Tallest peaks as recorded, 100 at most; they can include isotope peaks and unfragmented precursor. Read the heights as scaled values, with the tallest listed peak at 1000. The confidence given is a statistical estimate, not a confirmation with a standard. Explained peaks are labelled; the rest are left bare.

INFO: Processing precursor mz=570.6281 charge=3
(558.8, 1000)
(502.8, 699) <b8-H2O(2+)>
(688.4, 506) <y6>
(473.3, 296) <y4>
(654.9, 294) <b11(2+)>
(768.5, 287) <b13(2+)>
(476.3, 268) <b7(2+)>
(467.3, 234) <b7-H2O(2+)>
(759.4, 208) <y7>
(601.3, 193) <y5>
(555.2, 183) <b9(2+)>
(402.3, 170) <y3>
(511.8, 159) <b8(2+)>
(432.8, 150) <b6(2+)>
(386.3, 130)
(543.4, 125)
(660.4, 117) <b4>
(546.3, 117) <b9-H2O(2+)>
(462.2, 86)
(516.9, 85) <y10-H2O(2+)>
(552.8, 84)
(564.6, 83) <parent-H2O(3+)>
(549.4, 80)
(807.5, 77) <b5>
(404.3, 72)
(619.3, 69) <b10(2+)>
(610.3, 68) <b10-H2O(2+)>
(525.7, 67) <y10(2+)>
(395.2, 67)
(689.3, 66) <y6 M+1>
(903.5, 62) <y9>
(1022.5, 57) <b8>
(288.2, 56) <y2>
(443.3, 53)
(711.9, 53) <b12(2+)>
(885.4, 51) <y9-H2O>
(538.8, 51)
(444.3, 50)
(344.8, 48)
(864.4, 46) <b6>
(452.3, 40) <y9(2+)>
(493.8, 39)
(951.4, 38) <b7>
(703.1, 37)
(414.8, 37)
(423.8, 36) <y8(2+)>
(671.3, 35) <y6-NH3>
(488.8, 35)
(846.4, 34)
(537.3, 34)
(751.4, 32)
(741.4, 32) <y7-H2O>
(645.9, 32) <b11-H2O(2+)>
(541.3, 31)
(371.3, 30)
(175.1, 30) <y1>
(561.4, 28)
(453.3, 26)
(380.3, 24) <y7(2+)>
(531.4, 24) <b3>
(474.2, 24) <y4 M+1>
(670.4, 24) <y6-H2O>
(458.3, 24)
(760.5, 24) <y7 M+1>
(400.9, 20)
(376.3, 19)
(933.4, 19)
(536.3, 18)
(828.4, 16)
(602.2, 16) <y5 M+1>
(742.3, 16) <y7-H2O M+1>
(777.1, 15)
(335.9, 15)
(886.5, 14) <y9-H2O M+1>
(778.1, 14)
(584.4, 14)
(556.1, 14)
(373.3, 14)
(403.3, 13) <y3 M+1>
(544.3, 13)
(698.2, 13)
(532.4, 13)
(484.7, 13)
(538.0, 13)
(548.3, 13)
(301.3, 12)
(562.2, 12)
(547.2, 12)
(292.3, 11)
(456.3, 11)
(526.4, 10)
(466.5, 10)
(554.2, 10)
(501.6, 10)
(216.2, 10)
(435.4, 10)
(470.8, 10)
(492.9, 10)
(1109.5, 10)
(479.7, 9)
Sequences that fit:
* (+229.16)-ITSEM(+15.99)GSASQANIR - secure, 99%
Mods: a TMT 6/10/11-plex tag on the N-terminus and oxidation on M5
Molecular formula: C66[13C]4H121N20[15N]O26S
Mass error: +0.5 ppm
Matched intensity: 66%
Backbone bonds with an ion: 11 of 13
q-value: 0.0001
Source protein: HEAT repeat-containing protein 1 (HEATR1, Q9H583)
Position in protein: 1792-1805
Observed mass: 1708.862 Da

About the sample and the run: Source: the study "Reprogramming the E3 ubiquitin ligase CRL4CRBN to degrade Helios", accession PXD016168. Organism: Homo sapiens. The peptides result from digestion with trypsin. The fragmentation method was CID, and the measurements were made on Orbitrap Fusion Lumos. MS2 resolution: low (0.5 m/z tolerance).